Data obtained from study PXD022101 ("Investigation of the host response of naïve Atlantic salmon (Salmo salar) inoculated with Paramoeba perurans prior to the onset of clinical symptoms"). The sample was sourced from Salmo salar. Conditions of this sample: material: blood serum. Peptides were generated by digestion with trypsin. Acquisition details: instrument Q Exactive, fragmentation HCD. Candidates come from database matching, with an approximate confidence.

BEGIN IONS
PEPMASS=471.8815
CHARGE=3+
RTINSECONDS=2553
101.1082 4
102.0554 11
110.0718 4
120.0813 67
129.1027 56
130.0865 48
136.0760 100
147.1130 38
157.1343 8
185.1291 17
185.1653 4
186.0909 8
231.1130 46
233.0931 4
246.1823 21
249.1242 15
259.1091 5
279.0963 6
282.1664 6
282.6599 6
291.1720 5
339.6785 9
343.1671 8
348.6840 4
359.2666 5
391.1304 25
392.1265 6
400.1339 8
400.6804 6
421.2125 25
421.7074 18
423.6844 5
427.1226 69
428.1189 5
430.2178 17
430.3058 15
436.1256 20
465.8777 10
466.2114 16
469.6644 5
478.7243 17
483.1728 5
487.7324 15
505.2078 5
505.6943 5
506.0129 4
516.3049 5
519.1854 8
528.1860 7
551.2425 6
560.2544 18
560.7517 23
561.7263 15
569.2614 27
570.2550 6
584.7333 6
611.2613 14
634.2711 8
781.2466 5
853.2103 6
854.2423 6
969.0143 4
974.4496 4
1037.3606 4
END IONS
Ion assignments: y1 = 147.1130; y2 = 246.1823; y3 = 359.2666; y4 = 430.3058; y6^2 = 348.6840; y7^2 = 430.2178; y8 = 974.4496; y8^2 = 487.7324; y9^2 = 569.2614; y1-H2O = 129.1027; y1-NH3 = 130.0865; y6-H2O^2 = 339.6785; y7-H2O^2 = 421.2125; y7-NH3^2 = 421.7074; y8-H2O^2 = 478.7243; y9-H2O^2 = 560.2544; y9-NH3^2 = 560.7517; b2-H2O = 259.1091; b8-H2O = 1037.3606; a1 = 102.0554; a2 = 249.1242; precursor-H2O^3 = 465.8777; precursor-NH3^3 = 466.2114; internal IA-CO = 157.1343; internal IA = 185.1291; internal YD = 279.0963; immonium K = 101.1082; immonium F = 120.0813; immonium Y = 136.0760
Suggested sequence: EFYDYDIALVK + a potassium ion in place of a proton (+37.956 Da) (site open) (0.90)
Neutral mass: 1412.623 Da